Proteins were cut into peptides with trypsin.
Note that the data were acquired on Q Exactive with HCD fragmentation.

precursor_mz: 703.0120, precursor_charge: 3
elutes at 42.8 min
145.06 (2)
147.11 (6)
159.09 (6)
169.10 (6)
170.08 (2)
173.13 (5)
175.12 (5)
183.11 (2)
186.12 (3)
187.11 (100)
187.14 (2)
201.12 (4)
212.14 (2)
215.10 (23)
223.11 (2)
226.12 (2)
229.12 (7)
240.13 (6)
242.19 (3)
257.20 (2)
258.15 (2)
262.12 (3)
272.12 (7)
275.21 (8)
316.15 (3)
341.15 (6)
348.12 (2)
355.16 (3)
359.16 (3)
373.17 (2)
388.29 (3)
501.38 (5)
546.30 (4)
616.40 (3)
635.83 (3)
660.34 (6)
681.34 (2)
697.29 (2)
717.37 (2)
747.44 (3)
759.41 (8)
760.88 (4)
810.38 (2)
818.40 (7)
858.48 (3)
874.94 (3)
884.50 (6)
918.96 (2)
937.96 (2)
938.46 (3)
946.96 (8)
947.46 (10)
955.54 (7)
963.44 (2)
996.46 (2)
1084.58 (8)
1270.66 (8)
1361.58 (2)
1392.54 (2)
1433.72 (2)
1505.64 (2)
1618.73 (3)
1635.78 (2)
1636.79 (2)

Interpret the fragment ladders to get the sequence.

Precursor: m/z 703.0120; charge: 3+; neutral mass: 2106.014 Da.

y ladder from the C-terminus, baseline water + proton = 19.018:
y1 147.11: +128.09 = K
y2 275.21: +128.10 = K
y3 388.29: +113.08 = L/I
y4 501.38: +113.09 = L/I
y5 616.40: +115.02 = D
y6 747.44: +131.04 = M
y7 884.50: +137.06 = H
y8 955.54: +71.04 = A
y9 1084.58: +129.04 = E
y10 1270.66: +186.08 = W
y11 1433.72: +163.06 = Y
y13 1635.78: +202.06 = a gap consistent with A + M, or D + S
What is left from the last y ion to MH+: 471.24 = an unassigned stretch

We read the b series from the N-terminus, starting from a proton (1.007):
b2 215.10: +214.09 = a gap consistent with D + V
b3 272.12: +57.02 = G
b4 359.16: +87.04 = S

From b 359.16, y 1635.78 and the neutral mass: 113.09 = L/I

From these steps alone: <gap 214.09>GSL<gap 202.06>YWEAHMDLLKK. Read L as L or I.

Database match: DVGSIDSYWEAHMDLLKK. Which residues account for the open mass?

- DV: calculated 214.095, observed 214.09
- DS: calculated 202.059, observed 202.06
Calculated mass 2106.009 Da; observed 2106.014 Da.

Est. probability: 99%
Peak assignments: 145.06 (internal GS), 147.11 (y1+), 159.09 (W immonium), 173.13 (internal SI-CO), 183.11 (internal SI-H2O), 187.11 (a2+), 201.12 (internal SI), 215.10 (b2+), 229.12 (internal ID), 240.13 (internal GSI-H2O), 242.19 (internal LK), 257.20 (y2-H2O+), 258.15 (internal GSI), 272.12 (b3+), 275.21 (y2+), 316.15 (internal SID), 341.15 (b4-H2O+), 359.16 (b4+), 373.17 (internal GSID), 388.29 (y3+), 501.38 (y4+), 616.40 (y5+), 635.83 (y10++), 717.37 (y11++), 747.44 (y6+), 760.88 (y12++), 818.40 (y13++), 874.94 (y14++), 884.50 (y7+), 937.96 (y16-H2O++), 938.46 (y16-H2O++ isotope), 946.96 (y16++), 947.46 (y16++ isotope), 955.54 (y8+), 1084.58 (y9+), 1270.66 (y10+), 1433.72 (y11+), 1635.78 (y13+), 1636.79 (y13+ isotope)